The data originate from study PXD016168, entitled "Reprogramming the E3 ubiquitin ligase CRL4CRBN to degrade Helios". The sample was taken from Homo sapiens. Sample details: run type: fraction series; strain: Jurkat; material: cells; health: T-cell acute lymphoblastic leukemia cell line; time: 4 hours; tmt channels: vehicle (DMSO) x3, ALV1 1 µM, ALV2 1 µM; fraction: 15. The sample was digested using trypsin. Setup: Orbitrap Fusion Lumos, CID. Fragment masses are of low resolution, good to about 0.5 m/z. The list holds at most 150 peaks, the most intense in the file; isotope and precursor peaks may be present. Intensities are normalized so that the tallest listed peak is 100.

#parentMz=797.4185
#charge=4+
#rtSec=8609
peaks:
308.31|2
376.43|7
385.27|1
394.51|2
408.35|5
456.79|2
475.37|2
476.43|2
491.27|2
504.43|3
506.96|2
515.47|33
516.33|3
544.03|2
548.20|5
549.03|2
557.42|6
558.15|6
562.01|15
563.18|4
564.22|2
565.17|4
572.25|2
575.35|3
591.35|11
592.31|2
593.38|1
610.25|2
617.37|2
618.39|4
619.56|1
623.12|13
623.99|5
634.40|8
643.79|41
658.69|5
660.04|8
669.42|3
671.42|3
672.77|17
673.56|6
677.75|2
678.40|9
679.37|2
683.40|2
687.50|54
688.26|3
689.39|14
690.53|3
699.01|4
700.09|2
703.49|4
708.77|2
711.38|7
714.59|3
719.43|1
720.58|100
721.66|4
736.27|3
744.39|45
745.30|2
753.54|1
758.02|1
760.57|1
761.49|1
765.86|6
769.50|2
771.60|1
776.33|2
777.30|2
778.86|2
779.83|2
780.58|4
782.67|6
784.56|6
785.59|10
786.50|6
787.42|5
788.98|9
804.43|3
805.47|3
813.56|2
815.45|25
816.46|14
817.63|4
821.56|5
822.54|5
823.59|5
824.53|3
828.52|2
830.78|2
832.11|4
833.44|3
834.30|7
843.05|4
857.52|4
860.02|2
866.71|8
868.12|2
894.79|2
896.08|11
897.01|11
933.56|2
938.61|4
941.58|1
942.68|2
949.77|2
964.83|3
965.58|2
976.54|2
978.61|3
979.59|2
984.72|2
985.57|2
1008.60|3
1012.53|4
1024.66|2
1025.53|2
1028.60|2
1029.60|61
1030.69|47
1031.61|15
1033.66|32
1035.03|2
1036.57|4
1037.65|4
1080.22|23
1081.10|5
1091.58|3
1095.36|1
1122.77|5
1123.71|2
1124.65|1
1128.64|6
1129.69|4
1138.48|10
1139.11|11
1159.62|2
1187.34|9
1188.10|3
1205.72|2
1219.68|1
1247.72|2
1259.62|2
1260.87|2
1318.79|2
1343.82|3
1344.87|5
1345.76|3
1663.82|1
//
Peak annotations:
y1 376.43
y2 504.43
y7²⁺ 515.47
b8²⁺ 562.01
b3 591.35
b3 M+1 592.31
y3 618.39
y3 M+1 619.56
b15³⁺ 643.79
y4-H2O 671.42
b4 678.40
b4 M+1 679.37
b16³⁺ 687.50
y4 689.39
y4 M+1 690.53
y19-H2O³⁺ 785.59
y5 804.43
b5 815.45
b5 M+1 816.46
b14²⁺ 896.08
y7-NH3 1012.53
y7 1029.60
y7 M+1 1030.69
b8 1122.77
b8 M+1 1123.71
y8 1128.64
y8 M+1 1129.69
y18²⁺ 1138.48
ID: [+229.1629]-TMESHPPIPPVFVEHMVPQDANQK[+229.1629]
How sure: almost certain, 99%
Next best: nothing close
Formula: C137[13C]8H226N34[15N]2O40S2
Monoisotopic mass: 3185.6408 Da
Precursor error: +1.3 ppm
Intensity explained: 39%
Bonds covered: 14 of 23
Order not fixed by the main ion series: T1-E3, P7-I8, P9-E14, P18-Q19